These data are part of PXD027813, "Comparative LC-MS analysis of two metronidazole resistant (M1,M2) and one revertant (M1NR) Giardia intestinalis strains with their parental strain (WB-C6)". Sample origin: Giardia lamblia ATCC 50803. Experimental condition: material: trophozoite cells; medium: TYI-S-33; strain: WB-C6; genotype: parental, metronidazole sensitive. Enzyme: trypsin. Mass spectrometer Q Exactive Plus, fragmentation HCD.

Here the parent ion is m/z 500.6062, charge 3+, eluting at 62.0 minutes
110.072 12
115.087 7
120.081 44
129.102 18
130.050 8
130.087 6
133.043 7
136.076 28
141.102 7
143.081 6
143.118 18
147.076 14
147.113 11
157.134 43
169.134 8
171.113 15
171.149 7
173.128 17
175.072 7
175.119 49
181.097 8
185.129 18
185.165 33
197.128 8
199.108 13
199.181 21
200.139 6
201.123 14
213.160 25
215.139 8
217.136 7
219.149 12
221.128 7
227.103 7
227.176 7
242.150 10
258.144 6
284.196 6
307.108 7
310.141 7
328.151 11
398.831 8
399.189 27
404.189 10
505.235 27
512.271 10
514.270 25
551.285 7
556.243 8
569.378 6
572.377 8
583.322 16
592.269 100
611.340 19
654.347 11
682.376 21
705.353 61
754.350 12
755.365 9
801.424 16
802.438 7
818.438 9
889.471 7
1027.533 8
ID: VLAPTEAIISTNDR
Assignment confidence: confident, 99%
PTMs: none; Molecular formula: C64H110N18O23; Error: -1.6 ppm; Protein: Kinase, NEK (GL50803_0015409, A8BH19); Taxon: Giardia intestinalis; Measured neutral mass: 1498.797 Da; Residues whose order the peaks leave open: V1-L2, P4-E6, N12-D13
Peak assignments: [(175.119, "y1"), (404.189, "y3"), (505.235, "y4"), (592.269, "y5"), (705.353, "y6"), (818.438, "y7"), (889.471, "y8"), (213.160, "b2"), (284.196, "b3"), (611.340, "b6"), (682.376, "b7"), (551.285, "y10-18^2"), (185.165, "a2"), (310.141, "internal PTE-18"), (328.151, "internal PTE"), (399.189, "internal APTE"), (512.271, "internal PTEAI")]